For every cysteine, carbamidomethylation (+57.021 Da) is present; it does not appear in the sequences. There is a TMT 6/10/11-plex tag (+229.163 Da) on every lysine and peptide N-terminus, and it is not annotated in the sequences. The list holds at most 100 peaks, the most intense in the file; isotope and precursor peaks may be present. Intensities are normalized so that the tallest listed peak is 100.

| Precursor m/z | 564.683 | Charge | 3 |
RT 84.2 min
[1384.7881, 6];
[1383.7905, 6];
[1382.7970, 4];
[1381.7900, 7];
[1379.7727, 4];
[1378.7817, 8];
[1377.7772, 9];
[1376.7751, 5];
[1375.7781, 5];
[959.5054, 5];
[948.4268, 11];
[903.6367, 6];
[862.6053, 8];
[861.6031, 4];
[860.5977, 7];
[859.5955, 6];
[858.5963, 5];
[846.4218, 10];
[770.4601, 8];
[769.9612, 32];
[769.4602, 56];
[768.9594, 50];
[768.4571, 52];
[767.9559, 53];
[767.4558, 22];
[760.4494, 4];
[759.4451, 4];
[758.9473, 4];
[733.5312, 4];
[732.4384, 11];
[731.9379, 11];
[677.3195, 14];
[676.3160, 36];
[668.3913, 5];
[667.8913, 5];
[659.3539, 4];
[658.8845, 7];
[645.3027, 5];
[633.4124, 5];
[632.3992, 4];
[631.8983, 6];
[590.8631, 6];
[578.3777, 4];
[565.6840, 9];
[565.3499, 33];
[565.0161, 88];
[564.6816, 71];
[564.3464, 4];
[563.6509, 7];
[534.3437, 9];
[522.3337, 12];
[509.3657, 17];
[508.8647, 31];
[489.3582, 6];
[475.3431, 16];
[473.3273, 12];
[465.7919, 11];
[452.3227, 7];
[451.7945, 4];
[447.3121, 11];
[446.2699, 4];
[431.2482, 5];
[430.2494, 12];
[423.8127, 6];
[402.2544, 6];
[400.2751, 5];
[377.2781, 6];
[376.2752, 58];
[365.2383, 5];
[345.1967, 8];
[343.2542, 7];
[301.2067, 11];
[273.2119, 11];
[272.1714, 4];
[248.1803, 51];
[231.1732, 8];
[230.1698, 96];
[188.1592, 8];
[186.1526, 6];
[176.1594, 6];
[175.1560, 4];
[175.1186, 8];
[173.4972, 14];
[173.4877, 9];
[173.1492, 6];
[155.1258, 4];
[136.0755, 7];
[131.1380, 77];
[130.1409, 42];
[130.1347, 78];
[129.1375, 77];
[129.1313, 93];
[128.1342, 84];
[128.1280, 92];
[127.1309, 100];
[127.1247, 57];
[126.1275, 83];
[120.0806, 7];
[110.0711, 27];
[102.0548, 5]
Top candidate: AEMDLGLKK, 99%
Mods: only the fixed ones; Molecular formula: C67[13C]12H137N14[15N]3O20S; Intensity explained: 65%; Bond coverage: 7 of 8; Order not shown by the fragments: M3-D4
Assignments: {"102.0548": "imm. E", "126.1275": "reporter ion", "127.1247": "reporter ion", "127.1309": "reporter ion", "128.1280": "reporter ion", "128.1342": "reporter ion", "129.1313": "reporter ion", "129.1375": "reporter ion", "130.1347": "reporter ion", "130.1409": "reporter ion", "131.1380": "reporter ion", "230.1698": "cleaved tag", "231.1732": "cleaved tag isotope", "273.2119": "a1", "301.2067": "b1", "376.2752": "y1", "377.2781": "y1 isotope", "402.2544": "a2", "423.8127": "y3++", "430.2494": "b2", "452.3227": "y4++", "508.8647": "y5++", "509.3657": "y5++ isotope", "564.6816": "prec+++", "565.0161": "prec+++ isotope", "565.3499": "prec+++ 2nd isotope", "565.6840": "prec+++ 3rd isotope", "631.8983": "y7++", "632.3992": "y7++ isotope", "658.8845": "b8++", "676.3160": "b4", "677.3195": "b4 isotope", "733.5312": "y2", "846.4218": "b6", "903.6367": "y4", "959.5054": "b7"}

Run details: Taxon: Sus scrofa domesticus. The proteins were cleaved with trypsin. MS instrument: Orbitrap Fusion | fragmentation: HCD.